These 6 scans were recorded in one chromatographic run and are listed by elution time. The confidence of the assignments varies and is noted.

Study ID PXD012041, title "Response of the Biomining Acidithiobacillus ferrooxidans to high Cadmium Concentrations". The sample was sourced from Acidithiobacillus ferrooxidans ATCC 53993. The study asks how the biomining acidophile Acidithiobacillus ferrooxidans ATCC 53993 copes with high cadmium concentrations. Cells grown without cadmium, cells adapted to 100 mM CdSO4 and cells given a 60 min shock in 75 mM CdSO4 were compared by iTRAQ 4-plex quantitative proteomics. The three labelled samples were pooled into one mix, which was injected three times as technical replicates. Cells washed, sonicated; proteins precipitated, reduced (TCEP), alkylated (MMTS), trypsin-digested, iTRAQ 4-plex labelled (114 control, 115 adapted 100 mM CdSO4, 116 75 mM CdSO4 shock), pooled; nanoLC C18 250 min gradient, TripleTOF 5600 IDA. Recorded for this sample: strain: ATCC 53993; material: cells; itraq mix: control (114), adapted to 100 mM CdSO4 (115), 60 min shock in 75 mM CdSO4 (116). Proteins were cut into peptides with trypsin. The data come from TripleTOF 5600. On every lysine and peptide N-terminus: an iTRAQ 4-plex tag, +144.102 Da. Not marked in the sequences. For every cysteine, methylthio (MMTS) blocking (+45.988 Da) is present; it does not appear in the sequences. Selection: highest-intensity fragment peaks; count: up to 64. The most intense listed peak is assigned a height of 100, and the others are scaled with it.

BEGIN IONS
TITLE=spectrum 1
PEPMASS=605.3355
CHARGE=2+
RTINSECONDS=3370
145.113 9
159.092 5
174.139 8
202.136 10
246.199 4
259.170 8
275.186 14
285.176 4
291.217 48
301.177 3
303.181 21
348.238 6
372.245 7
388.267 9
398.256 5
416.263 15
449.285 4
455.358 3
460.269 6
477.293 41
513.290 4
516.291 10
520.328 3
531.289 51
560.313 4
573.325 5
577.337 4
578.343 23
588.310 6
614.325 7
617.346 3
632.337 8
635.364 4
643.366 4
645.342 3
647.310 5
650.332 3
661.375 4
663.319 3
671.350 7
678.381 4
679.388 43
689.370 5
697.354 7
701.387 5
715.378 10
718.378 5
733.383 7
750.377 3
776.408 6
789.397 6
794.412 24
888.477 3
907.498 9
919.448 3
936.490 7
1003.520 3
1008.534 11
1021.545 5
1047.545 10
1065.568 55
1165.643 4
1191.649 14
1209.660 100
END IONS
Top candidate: not identified

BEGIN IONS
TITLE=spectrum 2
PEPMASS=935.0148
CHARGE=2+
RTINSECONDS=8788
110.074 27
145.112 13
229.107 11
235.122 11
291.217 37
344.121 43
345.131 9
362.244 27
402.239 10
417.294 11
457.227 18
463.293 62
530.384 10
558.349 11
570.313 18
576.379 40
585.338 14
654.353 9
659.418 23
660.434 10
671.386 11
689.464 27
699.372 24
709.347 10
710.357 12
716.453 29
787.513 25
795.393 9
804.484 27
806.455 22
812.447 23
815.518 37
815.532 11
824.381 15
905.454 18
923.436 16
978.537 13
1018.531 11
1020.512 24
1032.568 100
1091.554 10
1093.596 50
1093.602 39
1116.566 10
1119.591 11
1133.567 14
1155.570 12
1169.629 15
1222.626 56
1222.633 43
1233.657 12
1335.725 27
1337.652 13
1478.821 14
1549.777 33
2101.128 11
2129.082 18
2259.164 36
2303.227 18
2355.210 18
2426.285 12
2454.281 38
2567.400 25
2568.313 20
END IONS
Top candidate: unidentified

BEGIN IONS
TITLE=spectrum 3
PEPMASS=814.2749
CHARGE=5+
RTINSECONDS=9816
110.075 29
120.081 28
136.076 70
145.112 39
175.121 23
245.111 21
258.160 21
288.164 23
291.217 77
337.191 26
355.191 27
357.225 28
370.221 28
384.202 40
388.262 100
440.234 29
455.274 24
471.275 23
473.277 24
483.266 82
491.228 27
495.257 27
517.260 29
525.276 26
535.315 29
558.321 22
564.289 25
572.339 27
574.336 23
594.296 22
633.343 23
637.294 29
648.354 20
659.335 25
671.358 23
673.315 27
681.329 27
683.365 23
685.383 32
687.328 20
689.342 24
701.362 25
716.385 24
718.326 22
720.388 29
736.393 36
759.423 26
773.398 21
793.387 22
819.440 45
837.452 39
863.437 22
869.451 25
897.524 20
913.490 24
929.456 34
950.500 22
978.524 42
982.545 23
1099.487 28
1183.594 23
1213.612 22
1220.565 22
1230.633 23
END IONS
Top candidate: none found

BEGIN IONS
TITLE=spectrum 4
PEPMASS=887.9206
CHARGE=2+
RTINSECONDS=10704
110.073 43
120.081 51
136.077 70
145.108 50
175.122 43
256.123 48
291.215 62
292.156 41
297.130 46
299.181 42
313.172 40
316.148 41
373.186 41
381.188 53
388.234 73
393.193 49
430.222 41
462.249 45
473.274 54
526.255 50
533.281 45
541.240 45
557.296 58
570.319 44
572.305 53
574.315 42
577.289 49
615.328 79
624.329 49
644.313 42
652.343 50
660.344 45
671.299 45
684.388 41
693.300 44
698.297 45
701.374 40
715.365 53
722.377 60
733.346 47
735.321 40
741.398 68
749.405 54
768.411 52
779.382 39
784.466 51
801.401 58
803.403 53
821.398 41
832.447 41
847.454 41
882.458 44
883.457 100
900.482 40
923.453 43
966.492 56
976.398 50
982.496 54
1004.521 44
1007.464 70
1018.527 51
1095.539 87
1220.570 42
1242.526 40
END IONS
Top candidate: not identified

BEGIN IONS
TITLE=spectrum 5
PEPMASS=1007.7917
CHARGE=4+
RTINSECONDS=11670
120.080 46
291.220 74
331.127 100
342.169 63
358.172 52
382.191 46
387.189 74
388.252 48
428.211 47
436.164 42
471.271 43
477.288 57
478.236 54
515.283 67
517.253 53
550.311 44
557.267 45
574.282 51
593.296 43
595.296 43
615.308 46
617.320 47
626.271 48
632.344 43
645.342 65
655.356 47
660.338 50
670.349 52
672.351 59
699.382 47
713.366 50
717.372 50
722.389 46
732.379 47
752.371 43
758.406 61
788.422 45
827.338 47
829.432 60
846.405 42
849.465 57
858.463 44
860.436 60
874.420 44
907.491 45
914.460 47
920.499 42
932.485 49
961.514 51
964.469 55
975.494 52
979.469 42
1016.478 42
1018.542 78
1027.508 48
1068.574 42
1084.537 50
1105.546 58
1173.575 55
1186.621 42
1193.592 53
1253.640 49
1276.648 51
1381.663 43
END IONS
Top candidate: unknown

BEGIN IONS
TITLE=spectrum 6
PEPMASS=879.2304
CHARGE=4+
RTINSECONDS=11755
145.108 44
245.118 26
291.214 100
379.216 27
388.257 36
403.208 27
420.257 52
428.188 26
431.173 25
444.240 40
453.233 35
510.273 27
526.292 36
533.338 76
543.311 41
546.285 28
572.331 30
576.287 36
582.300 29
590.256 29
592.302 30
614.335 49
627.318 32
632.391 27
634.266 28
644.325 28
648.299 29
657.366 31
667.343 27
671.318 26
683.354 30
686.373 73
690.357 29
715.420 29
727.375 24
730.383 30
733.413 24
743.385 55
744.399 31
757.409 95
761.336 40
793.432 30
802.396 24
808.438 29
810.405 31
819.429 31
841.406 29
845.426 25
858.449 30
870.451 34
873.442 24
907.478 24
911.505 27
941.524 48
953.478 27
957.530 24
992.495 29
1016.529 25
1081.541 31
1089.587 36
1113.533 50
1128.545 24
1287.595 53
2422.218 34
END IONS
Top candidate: no confident match